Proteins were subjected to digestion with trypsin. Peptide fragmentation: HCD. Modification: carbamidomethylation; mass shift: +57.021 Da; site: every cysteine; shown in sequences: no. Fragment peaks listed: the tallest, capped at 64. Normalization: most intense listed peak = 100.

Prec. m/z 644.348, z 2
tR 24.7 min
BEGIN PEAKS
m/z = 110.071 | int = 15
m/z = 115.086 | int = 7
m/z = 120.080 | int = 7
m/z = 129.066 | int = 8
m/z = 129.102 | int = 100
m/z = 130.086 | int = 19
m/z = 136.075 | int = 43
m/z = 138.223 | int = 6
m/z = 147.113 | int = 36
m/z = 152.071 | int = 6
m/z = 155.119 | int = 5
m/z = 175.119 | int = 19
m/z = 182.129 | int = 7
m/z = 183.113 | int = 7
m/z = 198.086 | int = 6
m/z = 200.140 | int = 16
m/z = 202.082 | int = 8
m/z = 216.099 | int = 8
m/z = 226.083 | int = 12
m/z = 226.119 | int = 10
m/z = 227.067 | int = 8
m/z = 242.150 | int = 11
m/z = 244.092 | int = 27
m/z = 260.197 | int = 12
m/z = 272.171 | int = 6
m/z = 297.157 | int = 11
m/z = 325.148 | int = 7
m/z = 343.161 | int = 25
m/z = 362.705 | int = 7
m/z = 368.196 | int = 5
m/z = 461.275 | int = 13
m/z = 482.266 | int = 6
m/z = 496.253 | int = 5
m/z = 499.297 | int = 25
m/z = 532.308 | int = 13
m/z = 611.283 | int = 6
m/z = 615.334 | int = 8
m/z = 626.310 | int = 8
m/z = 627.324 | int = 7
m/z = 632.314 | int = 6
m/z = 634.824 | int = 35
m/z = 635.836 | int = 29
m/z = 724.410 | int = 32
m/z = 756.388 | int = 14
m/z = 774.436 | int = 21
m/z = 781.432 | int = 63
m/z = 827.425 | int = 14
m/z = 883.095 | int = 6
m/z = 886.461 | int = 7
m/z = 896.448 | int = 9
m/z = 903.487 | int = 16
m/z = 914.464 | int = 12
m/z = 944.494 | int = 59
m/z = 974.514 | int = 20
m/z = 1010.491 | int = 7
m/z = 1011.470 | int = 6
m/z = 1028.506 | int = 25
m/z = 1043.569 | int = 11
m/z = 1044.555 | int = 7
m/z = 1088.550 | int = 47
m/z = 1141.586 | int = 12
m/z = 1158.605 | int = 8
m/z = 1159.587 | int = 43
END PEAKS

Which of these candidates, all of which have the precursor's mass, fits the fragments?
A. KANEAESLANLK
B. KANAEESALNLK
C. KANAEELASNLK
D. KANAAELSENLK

Final answer: C, KANAEELASNLK. b and y ions matched: 10 for A, 11 for B, 15 for C and 10 for D.

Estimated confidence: 99%
Ion assignments:
mz,ion
129.102,y1-18
130.086,y1-17
147.113,y1
182.129,b2-18
183.113,b2-17
200.140,b2
202.082,internal-SN
260.197,y2
297.157,b3-17
368.196,b4-17
461.275,y4
496.253,b5-18
532.308,y5
635.836,prec-17(2+)
756.388,b7
774.436,y7
827.425,b8
886.461,y8-17
896.448,b9-18
903.487,y8
914.464,b9
974.514,y9
1010.491,b10-18
1011.470,b10-17
1028.506,b10
1088.550,y10
1141.586,b11
1159.587,y11